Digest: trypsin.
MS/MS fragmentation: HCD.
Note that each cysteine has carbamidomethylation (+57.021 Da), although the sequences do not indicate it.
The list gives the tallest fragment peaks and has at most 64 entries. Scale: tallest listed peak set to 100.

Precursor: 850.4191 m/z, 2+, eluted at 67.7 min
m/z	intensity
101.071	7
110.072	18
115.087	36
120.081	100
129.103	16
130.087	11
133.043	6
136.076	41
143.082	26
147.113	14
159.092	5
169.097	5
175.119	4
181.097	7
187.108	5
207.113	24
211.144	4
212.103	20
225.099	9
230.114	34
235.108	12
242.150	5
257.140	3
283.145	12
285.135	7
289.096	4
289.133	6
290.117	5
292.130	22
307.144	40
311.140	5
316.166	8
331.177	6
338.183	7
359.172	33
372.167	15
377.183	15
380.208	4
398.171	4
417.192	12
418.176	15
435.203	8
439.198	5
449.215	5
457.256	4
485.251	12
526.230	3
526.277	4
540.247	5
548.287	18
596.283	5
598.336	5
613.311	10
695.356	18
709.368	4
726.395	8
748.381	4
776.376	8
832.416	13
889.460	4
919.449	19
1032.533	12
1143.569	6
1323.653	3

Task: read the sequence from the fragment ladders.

Precursor neutral mass is 1698.824 Da (m/z 850.4191, charge state 2+).

y fragments, read from the C-terminus, starting with one water and one proton (19.018):
y1 147.113: +128.095 = K
y2 307.144: +160.031 = C(+57.02)
y3 435.203: +128.059 = Q
y4 548.287: +113.084 = L/I
y5 695.356: +147.069 = F
y6 832.416: +137.060 = H
y7 919.449: +87.033 = S
y8 1032.533: +113.084 = L/I
y10 1323.653: +291.120 = a mass that would fit Q + Y
MH+ exceeds the last y ion by 376.18, corresponding to an open gap

The b series goes from the N-terminus, and its starting value is a proton (1.007):
b ion 143.082: +142.075 = a mass that would fit A + A
b ion 230.114: +87.032 = S
b ion 377.183: +147.069 = F
b ion 540.247: +163.064 = Y

Joining the ladders at b 540.247 and y 1032.533: 128.06 = Q

These singly charged ions give only part of the sequence: (142.075 Da)SFYQLSHFLQCK. Mass does not tell L from I, so L stands for either.

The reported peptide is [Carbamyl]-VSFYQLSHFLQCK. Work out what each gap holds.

- [Carbamyl]-V: calculated 142.074, observed 142.075
Whole peptide: calculated 1698.819 Da, measured 1698.824.

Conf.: very strong, 99%
Peaks accounted for: 120.081 imm(F), 136.076 imm(Y), 307.144 y2, 115.087 a1, 230.114 b2, 359.172 b3-H2O, 143.082 b1, 207.113 internal SF-CO, 292.130 internal YQ, 212.103 b2-H2O, 919.449 y7, 695.356 y5, 110.072 imm(H), 548.287 y4, 129.103 y1-H2O, 418.176 y3-NH3, 372.167 internal SHF, 377.183 b3, 147.113 y1, 832.416 y6, 235.108 internal SF, 485.251 internal LSHF, 417.192 y3-H2O, 1032.533 y8, 283.145 internal FY-CO, 130.087 y1-NH3, 225.099 internal SH, 435.203 y3, 101.071 imm(Q), 338.183 internal LSH, 285.135 internal HF, 1143.569 y9-NH3, 289.133 y2-H2O, 133.043 imm(C(cam)), 439.198 internal FYQ, 540.247 b4, 290.117 y2-NH3, 311.140 internal FY, 242.150 internal QL, 526.277 internal HFLQ, 398.171 internal SFY, 289.096 internal QC, 1323.653 y10, 257.140 internal HF-CO, 526.230 internal SFYQ